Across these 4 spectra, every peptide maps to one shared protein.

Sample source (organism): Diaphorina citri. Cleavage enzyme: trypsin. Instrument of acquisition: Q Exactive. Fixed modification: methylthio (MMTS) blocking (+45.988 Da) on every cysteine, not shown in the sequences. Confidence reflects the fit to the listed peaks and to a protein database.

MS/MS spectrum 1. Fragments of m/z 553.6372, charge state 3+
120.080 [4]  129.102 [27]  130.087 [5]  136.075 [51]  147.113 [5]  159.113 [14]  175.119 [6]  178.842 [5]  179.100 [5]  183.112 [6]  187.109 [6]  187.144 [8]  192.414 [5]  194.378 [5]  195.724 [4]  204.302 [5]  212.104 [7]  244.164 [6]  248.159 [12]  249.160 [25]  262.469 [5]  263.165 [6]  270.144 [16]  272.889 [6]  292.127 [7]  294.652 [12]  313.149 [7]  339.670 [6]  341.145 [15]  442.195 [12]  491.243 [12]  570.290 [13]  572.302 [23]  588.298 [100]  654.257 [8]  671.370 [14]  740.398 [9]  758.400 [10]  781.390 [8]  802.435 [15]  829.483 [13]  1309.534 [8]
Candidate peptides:
1. GTKGDIVSVTLPGGETK [near certain]
Identified fragments: 129.10 -> y1-H2O+, 130.09 -> y1-NH3+, 147.11 -> y1+, 159.11 -> internal VS-CO, 187.11 -> internal VS, 212.10 -> internal PGG, 248.16 -> y2+, 270.14 -> b3-NH3+, 294.65 -> y6++, 341.15 -> internal PGGE, 442.20 -> b5-NH3+, 491.24 -> y5+, 570.29 -> y6-H2O+, 572.30 -> b6+, 588.30 -> y6+, 671.37 -> b7+, 740.40 -> b8-H2O+, 758.40 -> b8+, 802.44 -> y8+

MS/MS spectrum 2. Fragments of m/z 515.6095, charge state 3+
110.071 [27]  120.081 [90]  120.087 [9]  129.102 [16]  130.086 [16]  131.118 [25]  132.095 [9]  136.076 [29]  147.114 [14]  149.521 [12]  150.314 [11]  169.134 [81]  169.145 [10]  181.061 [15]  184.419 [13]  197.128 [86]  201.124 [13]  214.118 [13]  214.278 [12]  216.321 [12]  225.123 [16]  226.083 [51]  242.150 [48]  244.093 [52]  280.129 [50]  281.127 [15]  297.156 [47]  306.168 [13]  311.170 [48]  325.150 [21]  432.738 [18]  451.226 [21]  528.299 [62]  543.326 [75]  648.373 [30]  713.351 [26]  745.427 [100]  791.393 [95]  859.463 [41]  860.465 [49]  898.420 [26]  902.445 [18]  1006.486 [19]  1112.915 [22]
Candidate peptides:
1. ENVFPVNPPKFEK [near certain]
Identified fragments: 120.08 -> F immonium, 129.10 -> y1-H2O+, 130.09 -> y1-NH3+, 147.11 -> y1+, 226.08 -> b2-H2O+, 244.09 -> b2+, 311.17 -> internal PVN, 325.15 -> b3-H2O+, 528.30 -> y9++, 648.37 -> y5+, 745.43 -> y6+, 859.46 -> y7+

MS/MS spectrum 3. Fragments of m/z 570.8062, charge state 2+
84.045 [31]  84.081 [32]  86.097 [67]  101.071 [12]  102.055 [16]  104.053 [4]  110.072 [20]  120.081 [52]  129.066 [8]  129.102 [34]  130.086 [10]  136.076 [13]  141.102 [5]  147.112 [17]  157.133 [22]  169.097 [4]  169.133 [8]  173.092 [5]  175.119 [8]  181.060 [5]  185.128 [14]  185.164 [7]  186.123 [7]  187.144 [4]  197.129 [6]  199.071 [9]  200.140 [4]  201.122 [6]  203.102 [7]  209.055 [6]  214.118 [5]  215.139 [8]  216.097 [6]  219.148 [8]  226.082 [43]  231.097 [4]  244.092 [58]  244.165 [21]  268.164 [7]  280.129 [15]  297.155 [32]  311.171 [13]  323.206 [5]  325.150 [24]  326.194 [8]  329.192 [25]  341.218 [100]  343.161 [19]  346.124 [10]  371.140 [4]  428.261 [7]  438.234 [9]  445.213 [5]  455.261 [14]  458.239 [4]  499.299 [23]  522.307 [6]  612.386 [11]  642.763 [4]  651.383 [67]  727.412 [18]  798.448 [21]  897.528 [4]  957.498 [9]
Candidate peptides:
1. ENVFPVNPPK [near certain]
Identified fragments: 84.05 -> E-H2O immonium, 84.08 -> K-NH3 immonium, 102.06 -> a1+, 120.08 -> F immonium, 129.10 -> y1-H2O+, 130.09 -> y1-NH3+, 147.11 -> y1+, 169.13 -> internal PV-CO, 186.12 -> internal NV-CO, 197.13 -> internal PV, 214.12 -> internal NV, 216.10 -> a2+, 226.08 -> b2-H2O+, 244.09 -> b2+, 244.17 -> y2+, 311.17 -> internal PVN, 323.21 -> y3-H2O+, 325.15 -> b3-H2O+, 326.19 -> y6++, 341.22 -> y3+, 343.16 -> b3+, 438.23 -> y4-NH3+, 455.26 -> y4+, 458.24 -> internal NVFP, 651.38 -> y6+, 798.45 -> y7+

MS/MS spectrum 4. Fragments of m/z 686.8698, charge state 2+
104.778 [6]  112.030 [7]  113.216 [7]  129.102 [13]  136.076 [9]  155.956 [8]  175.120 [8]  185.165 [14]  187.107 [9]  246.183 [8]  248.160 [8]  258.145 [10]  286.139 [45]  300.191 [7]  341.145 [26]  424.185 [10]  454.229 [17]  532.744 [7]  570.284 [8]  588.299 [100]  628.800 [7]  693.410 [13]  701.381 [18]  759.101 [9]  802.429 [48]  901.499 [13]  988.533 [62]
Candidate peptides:
1. GDIVSVTLPGGETK [near certain]
Identified fragments: 129.10 -> y1-H2O+, 187.11 -> internal VS, 248.16 -> y2+, 258.15 -> a3+, 286.14 -> b3+, 300.19 -> internal IVS, 341.15 -> internal PGGE, 454.23 -> b5-H2O+, 570.28 -> y6-H2O+, 588.30 -> y6+, 701.38 -> y7+, 802.43 -> y8+, 901.50 -> y9+, 988.53 -> y10+

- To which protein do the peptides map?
  Myosin heavy chain, muscle-like isoform X9 (LOC103524328, A0A3Q0JLL7).

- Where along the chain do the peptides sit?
  GTKGDIVSVTLPGGETK (55-71), GDIVSVTLPGGETK (58-71), ENVFPVNPPK (76-85), ENVFPVNPPKFEK (76-88).

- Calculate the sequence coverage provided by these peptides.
  The peptides include 30 of the 642 residues of the protein (5%).